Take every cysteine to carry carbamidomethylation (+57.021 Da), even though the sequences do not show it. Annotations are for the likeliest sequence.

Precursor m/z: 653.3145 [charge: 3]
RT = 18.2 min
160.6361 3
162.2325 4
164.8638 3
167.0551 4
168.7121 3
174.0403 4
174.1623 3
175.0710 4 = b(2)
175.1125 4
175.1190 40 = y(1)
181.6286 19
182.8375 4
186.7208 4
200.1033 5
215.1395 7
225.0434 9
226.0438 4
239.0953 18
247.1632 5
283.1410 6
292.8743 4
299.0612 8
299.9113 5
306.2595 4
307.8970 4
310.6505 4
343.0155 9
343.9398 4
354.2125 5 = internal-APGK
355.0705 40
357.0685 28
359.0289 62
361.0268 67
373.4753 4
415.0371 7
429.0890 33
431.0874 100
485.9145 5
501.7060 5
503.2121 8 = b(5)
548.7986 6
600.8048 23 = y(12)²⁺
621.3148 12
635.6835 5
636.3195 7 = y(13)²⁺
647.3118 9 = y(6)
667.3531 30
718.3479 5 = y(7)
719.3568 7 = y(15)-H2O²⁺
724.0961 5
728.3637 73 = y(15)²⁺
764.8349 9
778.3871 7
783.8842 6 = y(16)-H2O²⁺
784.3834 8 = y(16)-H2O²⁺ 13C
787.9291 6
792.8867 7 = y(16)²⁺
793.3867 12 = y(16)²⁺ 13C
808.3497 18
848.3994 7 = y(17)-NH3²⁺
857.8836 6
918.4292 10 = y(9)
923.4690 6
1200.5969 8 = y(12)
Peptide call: SSAQEPSAPGKAEASGEQAR - 90%
Modified residues: none
Monoisotopic mass: 1956.9137 Da
Error: +4.1 ppm
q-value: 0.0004
Measured neutral mass: 1956.922 Da

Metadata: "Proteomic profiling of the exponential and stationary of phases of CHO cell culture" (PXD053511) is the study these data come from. In terms of species, the sample is from Cricetulus griseus. The sample: strain: CHO-K1GS (non-antibody producing); material: cell pellet; medium: CD FortiCHO with 4 mM L-glutamine; treatment: cycloheximide before harvest; dose: 100 µg/ml for 5 min; time: 96 h (exponential phase). The proteins underwent trypsin digestion. Precursors were fragmented using HCD; instrument: Orbitrap Eclipse.